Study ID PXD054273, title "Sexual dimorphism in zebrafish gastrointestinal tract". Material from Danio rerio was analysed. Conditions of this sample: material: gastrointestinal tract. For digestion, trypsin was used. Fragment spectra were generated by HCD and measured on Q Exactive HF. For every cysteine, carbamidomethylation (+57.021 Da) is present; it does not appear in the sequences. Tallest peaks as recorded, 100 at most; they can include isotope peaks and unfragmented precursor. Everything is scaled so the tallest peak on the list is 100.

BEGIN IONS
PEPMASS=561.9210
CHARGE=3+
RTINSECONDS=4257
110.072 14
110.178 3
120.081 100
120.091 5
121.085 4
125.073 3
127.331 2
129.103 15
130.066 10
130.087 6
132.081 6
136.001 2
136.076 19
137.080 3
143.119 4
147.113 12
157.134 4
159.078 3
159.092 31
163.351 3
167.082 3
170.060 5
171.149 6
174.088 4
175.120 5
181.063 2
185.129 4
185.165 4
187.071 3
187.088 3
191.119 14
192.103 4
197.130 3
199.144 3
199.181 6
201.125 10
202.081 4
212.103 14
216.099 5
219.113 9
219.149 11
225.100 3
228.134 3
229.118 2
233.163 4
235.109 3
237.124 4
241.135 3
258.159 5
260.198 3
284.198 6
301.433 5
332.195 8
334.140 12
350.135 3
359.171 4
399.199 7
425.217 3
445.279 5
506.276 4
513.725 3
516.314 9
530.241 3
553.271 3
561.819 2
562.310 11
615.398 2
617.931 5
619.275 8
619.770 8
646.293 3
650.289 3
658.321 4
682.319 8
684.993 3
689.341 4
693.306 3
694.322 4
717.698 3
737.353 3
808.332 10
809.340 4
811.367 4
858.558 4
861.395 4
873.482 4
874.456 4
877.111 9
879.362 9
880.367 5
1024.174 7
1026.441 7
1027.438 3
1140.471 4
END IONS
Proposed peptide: FADLPNFADYMHDK [0.99]
Modified residues: none
Calculated mass: 1682.7399 Da
Error: +0.8 ppm
Intensity explained: 51%
Bond coverage: 11 of 13
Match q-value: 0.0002
Protein: Sucrase-isomaltase, intestinal (si, A0AC58HWA7)
Residues: 393-406
Taxon: Danio rerio
Precursor neutral mass: 1682.741 Da
Residues whose order the peaks leave open: F1-A2, H12-D13
Annotated peaks: 120.081 immonium F | 136.076 immonium Y | 129.103 y1-H2O+ | 110.072 immonium H | 212.103 internal PN | 191.119 a2+ | 147.113 y1+ | 334.140 b3+ | 201.125 internal DL-CO | 808.332 y6+ | 219.113 b2+ | 879.362 y7+ | 619.275 y10++ | 399.199 y3+ | 1026.441 y8+ | 130.087 y1-NH3+ | 880.367 y7+ isotope | 121.085 immonium F isotope | 809.340 y6+ isotope | 359.171 internal PNF | 658.321 b6+ | 1140.471 y9+ | 693.306 y5+ | 1027.438 y8+ isotope | 350.135 internal ADY | 513.725 y8++ | 137.080 immonium Y isotope | 159.078 internal AD-CO | 530.241 y4+ | 187.071 internal AD | 229.118 internal DL